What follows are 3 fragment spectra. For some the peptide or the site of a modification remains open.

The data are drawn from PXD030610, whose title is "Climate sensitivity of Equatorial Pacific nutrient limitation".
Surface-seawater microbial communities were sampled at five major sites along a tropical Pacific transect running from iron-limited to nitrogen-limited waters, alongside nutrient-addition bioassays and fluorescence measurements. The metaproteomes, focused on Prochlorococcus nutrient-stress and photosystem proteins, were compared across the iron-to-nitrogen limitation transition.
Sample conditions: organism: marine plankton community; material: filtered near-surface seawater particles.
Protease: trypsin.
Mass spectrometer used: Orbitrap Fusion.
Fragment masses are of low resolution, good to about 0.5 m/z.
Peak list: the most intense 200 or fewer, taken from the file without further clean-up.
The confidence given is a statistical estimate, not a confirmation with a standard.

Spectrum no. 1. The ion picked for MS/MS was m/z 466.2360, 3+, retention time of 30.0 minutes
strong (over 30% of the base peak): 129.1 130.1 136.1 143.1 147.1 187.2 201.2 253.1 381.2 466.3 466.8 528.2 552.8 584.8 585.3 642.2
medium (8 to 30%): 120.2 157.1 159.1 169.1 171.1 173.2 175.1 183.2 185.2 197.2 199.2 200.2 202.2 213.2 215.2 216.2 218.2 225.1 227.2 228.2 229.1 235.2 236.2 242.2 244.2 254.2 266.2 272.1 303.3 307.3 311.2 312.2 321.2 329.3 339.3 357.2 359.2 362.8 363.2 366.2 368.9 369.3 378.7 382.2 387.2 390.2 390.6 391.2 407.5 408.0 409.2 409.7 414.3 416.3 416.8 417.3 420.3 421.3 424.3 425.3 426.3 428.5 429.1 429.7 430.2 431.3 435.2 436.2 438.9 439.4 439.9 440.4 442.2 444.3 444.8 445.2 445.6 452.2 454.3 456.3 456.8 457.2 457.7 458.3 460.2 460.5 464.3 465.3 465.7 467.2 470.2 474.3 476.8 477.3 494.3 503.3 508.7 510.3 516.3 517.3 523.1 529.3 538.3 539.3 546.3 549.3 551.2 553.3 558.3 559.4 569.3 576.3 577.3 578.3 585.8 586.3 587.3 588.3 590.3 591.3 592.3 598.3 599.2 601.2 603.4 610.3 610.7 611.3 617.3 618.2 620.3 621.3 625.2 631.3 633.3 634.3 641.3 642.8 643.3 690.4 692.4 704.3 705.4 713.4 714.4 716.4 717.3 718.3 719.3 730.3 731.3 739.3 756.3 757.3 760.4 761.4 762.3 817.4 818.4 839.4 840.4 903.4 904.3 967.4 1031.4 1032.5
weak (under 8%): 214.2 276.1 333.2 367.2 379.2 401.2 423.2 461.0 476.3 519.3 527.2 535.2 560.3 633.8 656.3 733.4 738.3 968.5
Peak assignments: 147.1: y(1) +K, 218.2: y(2) +A, 381.2: y(3) +Y, 528.2: y(4) +M[Oxidation], 903.4: y(7) +FDL, 452.2: y(7)^2+, 516.3: y(8)^2+ +K, 584.8: y(9)^2+ +H, 642.2: y(10)^2+ +D, 229.1: b(2) +ID, 366.2: b(3) +H, 494.3: b(4) +K, 253.1: b(6)^3+ +FD, 590.3: b(9)^2+ +LM[Oxidation]Y, 129.1: y(1)-H2O, 476.3: b(4)-H2O, 201.2: a(2), 321.2: y(5)^2+ or b(5)^2+, 378.7: y(6)^2+ or b(6)^2+, 641.3: y(5) or b(5), 756.3: y(6) or b(6), 120.2: F immonium, 136.1: Y immonium, 382.2: y(3) iso1, 529.3: y(4) iso1, 904.3: y(7) iso1
Candidates, best first:
* IDHKFDLM[Oxidation]YAK [0.85]
Share of listed intensity explained: 23%; Cleavages seen: 9 of 10; Precursor neutral mass: 1395.686 Da

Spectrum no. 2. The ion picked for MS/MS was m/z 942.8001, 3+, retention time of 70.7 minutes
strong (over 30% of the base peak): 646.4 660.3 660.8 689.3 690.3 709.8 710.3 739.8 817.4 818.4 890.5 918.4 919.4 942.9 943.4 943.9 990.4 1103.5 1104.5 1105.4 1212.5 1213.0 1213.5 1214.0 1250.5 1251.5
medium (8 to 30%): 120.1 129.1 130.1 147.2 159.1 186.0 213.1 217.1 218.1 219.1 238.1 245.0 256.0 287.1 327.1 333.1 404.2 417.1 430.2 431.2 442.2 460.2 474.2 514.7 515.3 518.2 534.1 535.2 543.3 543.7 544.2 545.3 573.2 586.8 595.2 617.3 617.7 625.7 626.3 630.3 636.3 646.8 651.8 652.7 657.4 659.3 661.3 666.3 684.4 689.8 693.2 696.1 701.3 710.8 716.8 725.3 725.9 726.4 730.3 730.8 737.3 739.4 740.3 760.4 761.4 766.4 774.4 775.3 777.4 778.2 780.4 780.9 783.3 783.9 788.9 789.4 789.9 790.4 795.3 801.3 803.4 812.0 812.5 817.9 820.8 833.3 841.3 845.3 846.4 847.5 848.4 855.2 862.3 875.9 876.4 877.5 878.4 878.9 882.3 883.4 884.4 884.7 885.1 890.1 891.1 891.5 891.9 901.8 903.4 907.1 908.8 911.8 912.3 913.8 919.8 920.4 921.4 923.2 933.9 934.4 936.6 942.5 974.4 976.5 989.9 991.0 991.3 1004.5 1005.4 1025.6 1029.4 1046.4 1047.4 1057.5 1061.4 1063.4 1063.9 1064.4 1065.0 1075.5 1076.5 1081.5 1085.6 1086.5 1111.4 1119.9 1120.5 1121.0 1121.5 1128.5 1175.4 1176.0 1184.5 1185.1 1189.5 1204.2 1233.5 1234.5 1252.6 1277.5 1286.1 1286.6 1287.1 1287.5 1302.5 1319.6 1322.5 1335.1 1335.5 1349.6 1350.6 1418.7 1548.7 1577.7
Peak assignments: none made
Candidates, best first: unknown
Precursor neutral mass: 2825.378 Da

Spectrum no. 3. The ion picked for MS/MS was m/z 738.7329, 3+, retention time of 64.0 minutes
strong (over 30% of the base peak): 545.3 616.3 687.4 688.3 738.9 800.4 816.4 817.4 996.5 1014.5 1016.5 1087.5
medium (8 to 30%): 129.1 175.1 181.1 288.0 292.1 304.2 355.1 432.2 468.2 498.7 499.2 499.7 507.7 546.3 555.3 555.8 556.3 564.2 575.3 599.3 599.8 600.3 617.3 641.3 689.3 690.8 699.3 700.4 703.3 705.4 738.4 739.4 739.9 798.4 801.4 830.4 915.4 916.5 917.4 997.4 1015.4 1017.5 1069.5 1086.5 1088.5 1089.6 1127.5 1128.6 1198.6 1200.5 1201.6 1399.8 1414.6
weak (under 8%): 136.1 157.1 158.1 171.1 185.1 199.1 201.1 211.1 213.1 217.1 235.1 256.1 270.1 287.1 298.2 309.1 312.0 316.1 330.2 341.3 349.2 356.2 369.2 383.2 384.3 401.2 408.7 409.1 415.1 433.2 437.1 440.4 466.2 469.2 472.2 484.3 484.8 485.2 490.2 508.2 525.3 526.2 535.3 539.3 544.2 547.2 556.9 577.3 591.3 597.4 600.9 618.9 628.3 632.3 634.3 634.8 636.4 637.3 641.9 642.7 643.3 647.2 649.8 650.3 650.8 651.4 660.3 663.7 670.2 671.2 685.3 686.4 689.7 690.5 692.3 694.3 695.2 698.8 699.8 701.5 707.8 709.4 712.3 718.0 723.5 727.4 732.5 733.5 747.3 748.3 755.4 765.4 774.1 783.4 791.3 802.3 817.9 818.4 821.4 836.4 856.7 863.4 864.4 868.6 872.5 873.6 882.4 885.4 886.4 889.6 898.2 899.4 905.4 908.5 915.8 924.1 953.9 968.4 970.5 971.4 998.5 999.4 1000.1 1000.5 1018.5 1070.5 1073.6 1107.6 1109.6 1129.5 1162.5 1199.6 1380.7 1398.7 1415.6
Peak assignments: none made
Candidates, best first: not identified
Precursor neutral mass: 2213.177 Da